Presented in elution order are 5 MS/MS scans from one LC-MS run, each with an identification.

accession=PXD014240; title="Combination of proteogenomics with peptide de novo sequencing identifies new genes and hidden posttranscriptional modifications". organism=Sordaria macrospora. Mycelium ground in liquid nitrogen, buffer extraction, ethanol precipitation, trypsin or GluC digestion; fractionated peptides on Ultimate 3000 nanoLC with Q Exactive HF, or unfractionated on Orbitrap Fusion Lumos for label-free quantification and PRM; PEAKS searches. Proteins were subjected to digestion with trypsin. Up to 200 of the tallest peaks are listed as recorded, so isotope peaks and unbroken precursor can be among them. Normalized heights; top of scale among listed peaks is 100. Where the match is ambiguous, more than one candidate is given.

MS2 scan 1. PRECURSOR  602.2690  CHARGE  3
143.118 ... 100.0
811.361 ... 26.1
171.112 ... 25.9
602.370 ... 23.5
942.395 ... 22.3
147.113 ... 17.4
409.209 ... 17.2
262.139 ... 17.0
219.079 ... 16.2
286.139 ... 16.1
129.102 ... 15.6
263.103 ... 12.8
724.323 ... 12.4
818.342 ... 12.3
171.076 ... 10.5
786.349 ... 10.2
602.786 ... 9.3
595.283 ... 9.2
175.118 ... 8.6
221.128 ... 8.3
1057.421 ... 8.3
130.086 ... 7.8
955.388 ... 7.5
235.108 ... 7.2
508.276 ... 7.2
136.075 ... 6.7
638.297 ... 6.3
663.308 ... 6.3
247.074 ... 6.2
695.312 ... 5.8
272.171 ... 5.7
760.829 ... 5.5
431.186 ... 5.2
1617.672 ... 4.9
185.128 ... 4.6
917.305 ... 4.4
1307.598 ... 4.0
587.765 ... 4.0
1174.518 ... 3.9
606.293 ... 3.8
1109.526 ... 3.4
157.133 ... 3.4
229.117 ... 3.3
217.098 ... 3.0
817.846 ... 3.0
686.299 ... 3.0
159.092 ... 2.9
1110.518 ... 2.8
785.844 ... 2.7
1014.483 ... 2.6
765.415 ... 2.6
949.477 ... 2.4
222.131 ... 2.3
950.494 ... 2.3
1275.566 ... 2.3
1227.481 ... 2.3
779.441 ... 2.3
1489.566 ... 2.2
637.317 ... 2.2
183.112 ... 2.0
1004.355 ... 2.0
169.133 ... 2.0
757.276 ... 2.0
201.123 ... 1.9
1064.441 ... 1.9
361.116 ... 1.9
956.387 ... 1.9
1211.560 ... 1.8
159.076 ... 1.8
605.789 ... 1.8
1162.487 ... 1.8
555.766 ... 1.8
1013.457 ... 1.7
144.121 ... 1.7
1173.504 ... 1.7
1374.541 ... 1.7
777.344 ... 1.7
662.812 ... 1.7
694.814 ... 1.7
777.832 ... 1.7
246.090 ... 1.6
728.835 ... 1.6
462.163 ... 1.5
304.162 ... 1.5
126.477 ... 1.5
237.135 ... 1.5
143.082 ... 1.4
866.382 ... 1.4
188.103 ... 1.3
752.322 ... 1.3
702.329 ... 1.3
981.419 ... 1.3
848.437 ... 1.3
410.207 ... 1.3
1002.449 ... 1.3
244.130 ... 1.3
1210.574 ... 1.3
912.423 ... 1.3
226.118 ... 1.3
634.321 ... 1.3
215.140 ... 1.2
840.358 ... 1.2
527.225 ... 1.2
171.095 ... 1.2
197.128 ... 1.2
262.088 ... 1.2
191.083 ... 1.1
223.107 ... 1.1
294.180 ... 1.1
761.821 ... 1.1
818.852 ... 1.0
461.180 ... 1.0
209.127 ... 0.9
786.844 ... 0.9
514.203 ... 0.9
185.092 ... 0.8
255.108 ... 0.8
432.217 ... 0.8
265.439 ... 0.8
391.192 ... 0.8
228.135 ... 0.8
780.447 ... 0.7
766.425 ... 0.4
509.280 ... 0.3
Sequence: GLDMNTC[Carbamidomethyl]TM[Oxidation]KEVFDK
P(correct): 95%
Calculated monoisotopic mass: 1803.7841 Da; Residues the ladder does not order: G1-L2, N5-M9
Fragment annotation: 129.102 = y1-18, 130.086 = y1-17, 143.118 = a2, 144.121 = a2 13C, 147.113 = y1, 171.112 = b2, 244.130 = y2-18, 262.139 = y2, 286.139 = b3, 361.116 = internal DMN, 391.192 = y3-18, 409.209 = y3, 462.163 = internal DMNT, 508.276 = y4, 509.280 = y4 13C, 637.317 = y5, 662.812 = y11-64(2+), 686.299 = y11-17(2+), 694.814 = y11(2+), 765.415 = y6, 766.425 = y6 13C, 785.844 = y13-64(2+), 817.846 = y13(2+), 1109.526 = y9-64, 1210.574 = y10-64, 1617.672 = y13-17
Probable second peptide in the scan: FDMSEYQER [z=2] - 175.118 = y1, 263.103 = b2, 304.162 = y2, 432.217 = y3, 595.283 = y4, 724.323 = y5, 811.361 = y6, 942.395 = y7, 1057.421 = y8

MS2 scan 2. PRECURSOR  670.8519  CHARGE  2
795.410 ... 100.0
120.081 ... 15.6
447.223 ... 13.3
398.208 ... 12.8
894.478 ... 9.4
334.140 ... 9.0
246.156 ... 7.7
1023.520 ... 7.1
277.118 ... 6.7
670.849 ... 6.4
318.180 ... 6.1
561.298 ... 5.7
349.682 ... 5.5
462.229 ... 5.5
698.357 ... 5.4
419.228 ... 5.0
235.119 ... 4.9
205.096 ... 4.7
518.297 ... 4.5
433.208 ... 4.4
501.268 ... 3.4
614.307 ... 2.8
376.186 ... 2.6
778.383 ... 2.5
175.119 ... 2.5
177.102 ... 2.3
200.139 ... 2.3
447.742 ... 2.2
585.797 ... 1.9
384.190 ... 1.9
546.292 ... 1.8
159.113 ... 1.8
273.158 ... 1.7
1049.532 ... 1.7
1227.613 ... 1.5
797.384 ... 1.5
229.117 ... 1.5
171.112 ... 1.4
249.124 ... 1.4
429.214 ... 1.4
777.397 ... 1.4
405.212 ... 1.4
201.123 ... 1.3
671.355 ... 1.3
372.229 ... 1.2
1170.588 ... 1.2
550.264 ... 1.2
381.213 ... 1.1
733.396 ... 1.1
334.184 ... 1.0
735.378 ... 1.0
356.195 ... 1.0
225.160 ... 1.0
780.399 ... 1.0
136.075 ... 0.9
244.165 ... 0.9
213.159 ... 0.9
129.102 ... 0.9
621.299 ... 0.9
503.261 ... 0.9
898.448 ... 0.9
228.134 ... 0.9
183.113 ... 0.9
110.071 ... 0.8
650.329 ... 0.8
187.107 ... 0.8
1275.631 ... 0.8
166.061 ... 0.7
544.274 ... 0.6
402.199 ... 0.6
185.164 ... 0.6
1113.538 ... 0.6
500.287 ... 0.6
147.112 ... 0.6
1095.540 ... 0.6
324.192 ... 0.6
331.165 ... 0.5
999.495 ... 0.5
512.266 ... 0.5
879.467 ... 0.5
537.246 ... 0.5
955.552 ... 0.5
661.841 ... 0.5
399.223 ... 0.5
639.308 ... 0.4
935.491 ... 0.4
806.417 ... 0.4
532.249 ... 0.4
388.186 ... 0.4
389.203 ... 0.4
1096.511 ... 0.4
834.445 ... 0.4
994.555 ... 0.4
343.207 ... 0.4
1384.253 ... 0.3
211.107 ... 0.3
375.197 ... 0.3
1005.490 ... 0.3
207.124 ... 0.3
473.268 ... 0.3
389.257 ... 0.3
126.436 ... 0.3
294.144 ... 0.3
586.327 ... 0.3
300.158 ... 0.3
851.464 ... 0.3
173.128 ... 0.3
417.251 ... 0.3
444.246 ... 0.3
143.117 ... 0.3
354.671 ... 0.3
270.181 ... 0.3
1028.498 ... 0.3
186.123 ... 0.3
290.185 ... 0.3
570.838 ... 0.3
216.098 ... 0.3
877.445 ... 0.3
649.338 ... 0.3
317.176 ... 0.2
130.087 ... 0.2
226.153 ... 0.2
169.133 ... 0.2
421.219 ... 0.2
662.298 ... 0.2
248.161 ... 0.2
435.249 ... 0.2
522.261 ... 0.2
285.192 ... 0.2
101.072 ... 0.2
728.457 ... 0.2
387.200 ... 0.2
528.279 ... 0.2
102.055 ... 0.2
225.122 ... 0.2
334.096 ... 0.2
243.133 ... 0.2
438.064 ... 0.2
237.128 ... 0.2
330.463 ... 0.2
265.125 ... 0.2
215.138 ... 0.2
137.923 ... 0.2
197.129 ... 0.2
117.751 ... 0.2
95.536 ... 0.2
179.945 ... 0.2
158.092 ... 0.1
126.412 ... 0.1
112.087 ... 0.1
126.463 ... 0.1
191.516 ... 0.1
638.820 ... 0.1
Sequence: LGFEVPHVSEAR
P(correct): 99%
Calculated monoisotopic mass: 1339.6884 Da; Residues the ladder does not order: none
Fragment annotation: 102.055 = E immonium, 110.071 = H immonium, 112.087 = R-17 immonium, 120.081 = F immonium, 143.117 = a2, 158.092 = y1-17, 159.113 = internal VS-28, 169.133 = internal VP-28, 171.112 = b2, 175.119 = y1, 177.102 = internal GF-28, 187.107 = internal VS, 197.129 = internal VP, 201.123 = internal EV-28, 205.096 = internal GF, 207.124 = internal PH-28, 211.107 = internal EV-18, 229.117 = internal EV, 235.119 = internal PH, 246.156 = y2, 249.124 = internal FE-28, 277.118 = internal FE, 290.185 = a3, 318.180 = b3, 334.140 = internal GFE, 334.184 = internal VPH, 349.682 = y6(2+), 375.197 = y3, 376.186 = internal FEV, 389.203 = y7-18(2+), 398.208 = y7(2+), 419.228 = a4, 421.219 = internal PHVS, 429.214 = b4-18, 433.208 = internal GFEV, 447.223 = b4, 447.742 = y8(2+), 462.229 = y4, 503.261 = y9-18(2+), 512.266 = y9(2+), 518.297 = a5, 528.279 = b5-18, 544.274 = y5-17, 546.292 = b5, 550.264 = internal PHVSE, 561.298 = y5, 585.797 = y10(2+), 614.307 = y11(2+), 621.299 = internal PHVSEA, 661.841 = p-18(2+), 670.849 = p(2+), 671.355 = p(2+) 13C, 698.357 = y6, 777.397 = y7-18, 778.383 = y7-17, 780.399 = b7, 795.410 = y7, 877.445 = y8-17, 879.467 = b8, 894.478 = y8, 1023.520 = y9, 1095.540 = b10, 1170.588 = y10, 1227.613 = y11

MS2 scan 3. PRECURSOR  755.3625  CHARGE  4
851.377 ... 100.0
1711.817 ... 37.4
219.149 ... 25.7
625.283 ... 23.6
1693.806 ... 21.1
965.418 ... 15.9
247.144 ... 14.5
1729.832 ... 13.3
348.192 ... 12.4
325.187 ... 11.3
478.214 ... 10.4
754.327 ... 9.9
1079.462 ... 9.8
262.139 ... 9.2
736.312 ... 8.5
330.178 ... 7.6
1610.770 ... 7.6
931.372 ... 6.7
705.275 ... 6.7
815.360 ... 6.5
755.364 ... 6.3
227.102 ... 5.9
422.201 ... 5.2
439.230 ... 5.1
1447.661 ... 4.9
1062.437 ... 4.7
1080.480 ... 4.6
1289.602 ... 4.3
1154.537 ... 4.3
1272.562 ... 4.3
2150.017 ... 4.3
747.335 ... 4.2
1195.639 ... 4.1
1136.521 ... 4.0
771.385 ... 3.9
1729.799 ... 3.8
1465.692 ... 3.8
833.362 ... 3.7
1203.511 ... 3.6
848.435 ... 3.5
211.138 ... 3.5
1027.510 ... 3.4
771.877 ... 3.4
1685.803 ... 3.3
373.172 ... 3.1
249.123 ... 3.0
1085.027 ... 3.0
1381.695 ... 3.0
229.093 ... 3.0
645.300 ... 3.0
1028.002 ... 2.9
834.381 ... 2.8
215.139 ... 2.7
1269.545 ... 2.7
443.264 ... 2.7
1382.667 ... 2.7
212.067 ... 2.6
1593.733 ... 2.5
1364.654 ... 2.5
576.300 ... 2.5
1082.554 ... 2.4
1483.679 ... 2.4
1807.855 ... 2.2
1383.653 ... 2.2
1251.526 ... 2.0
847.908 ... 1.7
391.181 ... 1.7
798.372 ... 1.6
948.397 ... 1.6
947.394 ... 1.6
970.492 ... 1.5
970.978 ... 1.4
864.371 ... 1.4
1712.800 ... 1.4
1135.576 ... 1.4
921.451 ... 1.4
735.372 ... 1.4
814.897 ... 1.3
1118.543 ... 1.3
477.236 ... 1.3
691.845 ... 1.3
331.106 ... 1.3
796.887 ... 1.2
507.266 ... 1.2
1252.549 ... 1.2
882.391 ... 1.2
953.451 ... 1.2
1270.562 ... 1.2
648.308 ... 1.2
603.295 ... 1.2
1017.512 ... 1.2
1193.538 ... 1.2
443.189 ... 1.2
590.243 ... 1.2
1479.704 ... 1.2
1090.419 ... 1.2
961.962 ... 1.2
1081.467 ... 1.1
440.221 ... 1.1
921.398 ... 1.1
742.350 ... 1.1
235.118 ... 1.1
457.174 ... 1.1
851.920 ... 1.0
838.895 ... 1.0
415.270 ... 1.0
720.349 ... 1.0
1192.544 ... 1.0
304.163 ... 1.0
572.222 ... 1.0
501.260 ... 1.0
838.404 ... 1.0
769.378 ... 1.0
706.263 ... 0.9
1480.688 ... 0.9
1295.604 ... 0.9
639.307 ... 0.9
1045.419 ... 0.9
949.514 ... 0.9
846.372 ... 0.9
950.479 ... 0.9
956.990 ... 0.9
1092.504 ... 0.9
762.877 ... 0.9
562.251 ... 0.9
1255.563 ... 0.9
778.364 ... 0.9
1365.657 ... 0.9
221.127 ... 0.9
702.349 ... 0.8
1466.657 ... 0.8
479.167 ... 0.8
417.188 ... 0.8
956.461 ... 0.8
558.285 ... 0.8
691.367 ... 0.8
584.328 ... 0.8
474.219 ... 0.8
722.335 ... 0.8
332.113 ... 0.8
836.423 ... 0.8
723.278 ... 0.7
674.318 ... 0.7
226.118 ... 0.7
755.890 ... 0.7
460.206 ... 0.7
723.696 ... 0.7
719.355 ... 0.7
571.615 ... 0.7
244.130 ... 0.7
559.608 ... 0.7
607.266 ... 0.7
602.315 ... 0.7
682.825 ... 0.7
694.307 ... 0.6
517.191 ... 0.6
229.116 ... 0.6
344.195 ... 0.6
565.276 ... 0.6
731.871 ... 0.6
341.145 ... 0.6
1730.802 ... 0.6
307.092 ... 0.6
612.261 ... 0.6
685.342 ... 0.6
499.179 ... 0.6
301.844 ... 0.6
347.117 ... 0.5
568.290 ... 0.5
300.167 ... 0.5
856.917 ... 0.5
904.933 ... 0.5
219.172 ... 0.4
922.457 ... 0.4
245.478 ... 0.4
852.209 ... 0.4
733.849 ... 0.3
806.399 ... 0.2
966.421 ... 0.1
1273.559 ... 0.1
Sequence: VFTLDGSKPHLWC[Carbamidomethyl]STPLNNPEFSEDK
P(correct): 99%
Calculated monoisotopic mass: 3017.4229 Da; Residues the ladder does not order: V1-F2, L4-D5, G6-S7, K8-H10, P20-E21, D25-K26
Fragment annotation: 215.139 = internal TL, 219.149 = a2, 221.127 = internal FT-28, 227.102 = internal PE, 229.093 = internal NN, 229.116 = internal LD, 235.118 = internal PH, 244.130 = y2-18, 247.144 = b2, 249.123 = internal FT, 262.139 = y2, 325.187 = internal PLN, 330.178 = b3-18, 341.145 = internal NPE, 347.117 = internal WC[Carbamidomethyl], 348.192 = b3, 373.172 = y3-18, 391.181 = y3, 417.188 = y7-18(2+), 439.230 = internal PLNN, 443.264 = b4-18, 460.206 = y4-18, 477.236 = internal FTLD, 478.214 = y4, 558.285 = b5-18, 576.300 = b5, 590.243 = internal PEFSE, 607.266 = y5-18, 625.283 = y5, 645.300 = y11(2+), 685.342 = b18(3+), 691.367 = b12(2+), 702.349 = b7-18, 705.275 = internal PEFSED, 720.349 = b7, 736.312 = y6-18, 755.364 = p(4+), 771.385 = b13(2+), 814.897 = b14(2+), 833.362 = y7-18, 851.377 = y7, 904.933 = b16-18(2+), 948.397 = y8-17, 965.418 = y8, 966.421 = y8 13C, 970.492 = b17(2+), 1027.510 = b18(2+), 1062.437 = y9-17, 1079.462 = y9, 1082.554 = b10, 1192.544 = y10, 1193.538 = y10 13C, 1195.639 = b11, 1272.562 = y11-17, 1273.559 = y11-17 13C, 1289.602 = y11, 1610.770 = b14-18, 1711.817 = b15-18, 1712.800 = b15-17, 1729.832 = b15

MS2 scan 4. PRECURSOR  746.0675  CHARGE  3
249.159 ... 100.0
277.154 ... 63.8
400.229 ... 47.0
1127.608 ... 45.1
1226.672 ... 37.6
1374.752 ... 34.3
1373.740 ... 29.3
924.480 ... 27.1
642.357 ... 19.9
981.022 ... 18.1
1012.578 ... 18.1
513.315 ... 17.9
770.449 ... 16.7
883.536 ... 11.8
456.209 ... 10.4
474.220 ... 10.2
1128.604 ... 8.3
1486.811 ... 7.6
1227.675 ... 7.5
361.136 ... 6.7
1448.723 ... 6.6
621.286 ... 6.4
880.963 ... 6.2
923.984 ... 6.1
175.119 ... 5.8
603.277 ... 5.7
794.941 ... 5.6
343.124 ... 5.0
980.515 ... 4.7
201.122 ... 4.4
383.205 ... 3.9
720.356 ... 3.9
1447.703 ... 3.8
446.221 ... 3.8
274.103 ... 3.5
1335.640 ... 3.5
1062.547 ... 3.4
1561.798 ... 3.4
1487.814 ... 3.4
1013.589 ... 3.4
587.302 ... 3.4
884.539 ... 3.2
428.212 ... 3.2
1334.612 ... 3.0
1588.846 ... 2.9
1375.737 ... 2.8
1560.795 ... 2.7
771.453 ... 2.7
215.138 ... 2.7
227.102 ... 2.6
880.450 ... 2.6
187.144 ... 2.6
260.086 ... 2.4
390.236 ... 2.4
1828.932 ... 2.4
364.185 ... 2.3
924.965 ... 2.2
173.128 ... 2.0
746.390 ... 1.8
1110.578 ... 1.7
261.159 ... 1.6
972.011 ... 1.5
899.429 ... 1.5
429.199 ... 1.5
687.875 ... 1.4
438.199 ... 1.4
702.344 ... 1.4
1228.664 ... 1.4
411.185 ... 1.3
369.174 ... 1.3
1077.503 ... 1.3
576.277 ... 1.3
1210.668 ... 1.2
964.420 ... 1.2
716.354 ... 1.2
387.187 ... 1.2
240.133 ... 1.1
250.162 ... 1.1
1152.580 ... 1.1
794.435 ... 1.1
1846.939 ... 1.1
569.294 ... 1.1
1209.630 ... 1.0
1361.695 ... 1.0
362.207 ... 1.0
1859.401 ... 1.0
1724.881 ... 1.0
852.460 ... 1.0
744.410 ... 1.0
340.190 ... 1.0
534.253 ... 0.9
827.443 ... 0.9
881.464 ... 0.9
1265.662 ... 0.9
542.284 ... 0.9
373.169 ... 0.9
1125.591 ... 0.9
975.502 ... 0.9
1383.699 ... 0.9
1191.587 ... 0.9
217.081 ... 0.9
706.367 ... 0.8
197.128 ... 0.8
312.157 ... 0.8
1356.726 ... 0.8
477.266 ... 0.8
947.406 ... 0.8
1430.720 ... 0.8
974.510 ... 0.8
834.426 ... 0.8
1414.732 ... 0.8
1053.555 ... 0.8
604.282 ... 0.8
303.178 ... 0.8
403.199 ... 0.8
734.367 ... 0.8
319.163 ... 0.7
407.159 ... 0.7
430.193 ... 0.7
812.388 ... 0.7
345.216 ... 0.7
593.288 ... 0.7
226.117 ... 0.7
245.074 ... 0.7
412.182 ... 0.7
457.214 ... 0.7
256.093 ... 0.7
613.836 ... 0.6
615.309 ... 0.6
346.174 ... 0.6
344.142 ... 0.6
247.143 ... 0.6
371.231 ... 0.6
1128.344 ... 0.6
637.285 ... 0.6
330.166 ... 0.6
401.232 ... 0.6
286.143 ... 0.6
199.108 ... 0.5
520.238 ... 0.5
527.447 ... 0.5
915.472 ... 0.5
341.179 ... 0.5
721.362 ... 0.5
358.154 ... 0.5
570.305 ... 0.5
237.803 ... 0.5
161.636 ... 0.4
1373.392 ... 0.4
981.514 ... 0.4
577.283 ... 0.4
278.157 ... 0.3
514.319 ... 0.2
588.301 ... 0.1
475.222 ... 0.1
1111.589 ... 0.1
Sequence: IYISGDTLFVDELKEIPQR
P(correct): 99%
Calculated monoisotopic mass: 2235.1787 Da; Residues the ladder does not order: I1-Y2, G5-D6
Fragment annotation: 173.128 = internal IS-28, 175.119 = y1, 187.144 = internal TL-28, 197.128 = internal TL-18, 201.122 = internal IS, 215.138 = internal TL, 217.081 = internal DT, 226.117 = internal PQ, 245.074 = internal DE, 247.143 = internal FV, 249.159 = a2, 250.162 = a2 13C, 256.093 = internal GDT-18, 260.086 = internal SGD, 261.159 = internal LF, 274.103 = internal GDT, 277.154 = b2, 278.157 = b2 13C, 303.178 = y2, 312.157 = internal DTL-18, 330.166 = internal DTL, 344.142 = internal VDE, 346.174 = internal YIS-18, 361.136 = internal SGDT, 362.207 = internal TLF, 364.185 = internal YIS, 371.231 = internal ELK, 373.169 = internal ISGD, 383.205 = y3-17, 387.187 = internal GDTL, 390.236 = b3, 400.229 = y3, 401.232 = y3 13C, 477.266 = b4, 513.315 = y4, 514.319 = y4 13C, 613.836 = y10(2+), 642.357 = y5, 770.449 = y6, 771.453 = y6 13C, 794.435 = y13(2+), 880.450 = y15(2+), 883.536 = y7, 884.539 = y7 13C, 915.472 = y16-17(2+), 923.984 = y16(2+), 972.011 = y17-17(2+), 980.515 = y17(2+), 1012.578 = y8, 1013.589 = y8 13C, 1053.555 = y18-17(2+), 1110.578 = y9-17, 1111.589 = y9-17 13C, 1127.608 = y9, 1128.604 = y9 13C, 1209.630 = y10-17, 1226.672 = y10, 1227.675 = y10 13C, 1335.640 = b12-18, 1356.726 = y11-17, 1373.740 = y11, 1374.752 = y11 13C, 1448.723 = b13-18, 1486.811 = y12, 1487.814 = y12 13C, 1828.932 = y16-18, 1846.939 = y16

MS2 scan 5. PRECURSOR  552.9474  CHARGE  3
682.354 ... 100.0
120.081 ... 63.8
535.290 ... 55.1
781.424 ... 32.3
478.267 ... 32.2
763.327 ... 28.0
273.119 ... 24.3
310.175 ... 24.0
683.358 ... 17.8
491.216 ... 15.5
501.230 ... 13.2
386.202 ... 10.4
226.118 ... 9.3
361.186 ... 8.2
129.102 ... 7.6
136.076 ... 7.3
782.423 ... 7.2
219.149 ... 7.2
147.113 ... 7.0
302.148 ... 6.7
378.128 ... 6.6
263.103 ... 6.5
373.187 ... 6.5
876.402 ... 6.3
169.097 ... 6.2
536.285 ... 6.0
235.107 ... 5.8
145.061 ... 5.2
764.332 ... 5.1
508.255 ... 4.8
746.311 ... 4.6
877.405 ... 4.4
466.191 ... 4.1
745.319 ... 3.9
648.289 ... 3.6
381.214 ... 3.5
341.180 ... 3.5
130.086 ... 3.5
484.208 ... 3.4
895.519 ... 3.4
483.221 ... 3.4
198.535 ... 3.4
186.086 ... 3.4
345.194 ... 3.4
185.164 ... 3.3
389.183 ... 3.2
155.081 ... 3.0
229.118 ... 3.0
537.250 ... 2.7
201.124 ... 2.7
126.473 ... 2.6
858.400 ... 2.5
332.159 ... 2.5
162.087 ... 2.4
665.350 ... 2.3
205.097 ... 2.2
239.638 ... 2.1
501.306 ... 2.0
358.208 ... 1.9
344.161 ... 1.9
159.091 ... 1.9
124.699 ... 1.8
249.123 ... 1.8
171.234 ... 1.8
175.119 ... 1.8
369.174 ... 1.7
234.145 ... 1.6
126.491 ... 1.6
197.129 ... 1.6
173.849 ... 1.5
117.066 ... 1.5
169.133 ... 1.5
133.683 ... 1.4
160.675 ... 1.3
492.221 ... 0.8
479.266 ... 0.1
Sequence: SGQLDFDIVFGPAYK
P(correct): 99%
Calculated monoisotopic mass: 1655.8195 Da; Residues the ladder does not order: S1-G2
Fragment annotation: 117.066 = a2, 120.081 = F immonium, 129.102 = y1-18, 130.086 = y1-17, 136.076 = Y immonium, 145.061 = b2, 147.113 = y1, 155.081 = internal GP, 169.097 = internal PA, 186.086 = internal GQ, 201.124 = internal LD-28, 205.097 = internal FG, 226.118 = internal GPA, 229.118 = internal LD, 235.107 = internal AY, 239.638 = y4(2+), 263.103 = internal DF, 273.119 = b3, 302.148 = internal FGP, 310.175 = y2, 332.159 = internal PAY, 358.208 = a4, 369.174 = b4-17, 373.187 = internal FGPA, 378.128 = internal DFD, 381.214 = y3, 386.202 = b4, 389.183 = internal GPAY, 478.267 = y4, 479.266 = y4 13C, 483.221 = b5-18, 484.208 = b5-17, 491.216 = internal LDFD, 492.221 = internal LDFD 13C, 501.230 = b5, 535.290 = y5, 648.289 = b6, 682.354 = y6, 683.358 = y6 13C, 745.319 = b7-18, 763.327 = b7, 764.332 = b7 13C, 781.424 = y7, 782.423 = y7 13C, 858.400 = b8-18, 876.402 = b8, 877.405 = b8 13C